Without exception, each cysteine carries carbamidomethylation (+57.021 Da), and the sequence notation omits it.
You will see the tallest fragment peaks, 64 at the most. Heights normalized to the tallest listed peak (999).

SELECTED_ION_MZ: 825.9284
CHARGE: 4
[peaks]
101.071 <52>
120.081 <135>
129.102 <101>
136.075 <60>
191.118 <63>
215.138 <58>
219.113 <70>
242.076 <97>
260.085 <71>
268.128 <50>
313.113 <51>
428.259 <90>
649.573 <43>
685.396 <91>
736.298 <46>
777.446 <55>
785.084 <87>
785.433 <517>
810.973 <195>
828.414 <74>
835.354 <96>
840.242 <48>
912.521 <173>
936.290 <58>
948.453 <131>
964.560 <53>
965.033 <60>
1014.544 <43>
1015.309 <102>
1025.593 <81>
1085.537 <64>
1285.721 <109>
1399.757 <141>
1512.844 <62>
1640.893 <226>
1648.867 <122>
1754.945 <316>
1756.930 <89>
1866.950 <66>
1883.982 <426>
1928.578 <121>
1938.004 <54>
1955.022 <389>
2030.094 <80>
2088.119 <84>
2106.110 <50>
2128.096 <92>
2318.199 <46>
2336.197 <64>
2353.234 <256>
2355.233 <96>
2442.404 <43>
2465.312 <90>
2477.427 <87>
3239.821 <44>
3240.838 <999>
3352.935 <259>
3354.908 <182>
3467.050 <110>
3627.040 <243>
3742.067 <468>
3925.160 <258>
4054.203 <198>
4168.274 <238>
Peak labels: y14²⁺ = 785.433, y17 = 1883.982, y18 = 1955.022, y16 = 1754.945, y22 = 2353.234, y15 = 1640.893, y12 = 1399.757, Imm-F = 120.081, b9 = 948.453, y11 = 1285.721, b8 = 835.354, y22³⁺ = 785.084, b2 = 219.113, y17-NH3 = 1866.950, y22-NH3 = 2336.197, a2 = 191.118, y13 = 1512.844, y18-NH3 = 1938.004, b7 = 736.298
Candidate peptides:
1) AFADAMEVIPSTLAENAGLNPISTVTELRNR: 0.90
Chemical formula: C142H234N40O48S
Precursor error: +0.8 ppm
Explained intensity: 36%
Backbone bonds with an ion: 12 of 30
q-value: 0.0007
Order not fixed by the main ion series: A1-F2, A3-E7, P10-L13, P21-R31

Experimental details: Species listed for the study: Homo sapiens and Mus musculus. Conditions of this sample: method: HCD, Orbitrap MS/MS peak list (MaxQuant). Digestion was done with trypsin. The software merged each recognised isotope cluster into one peak at charge 1.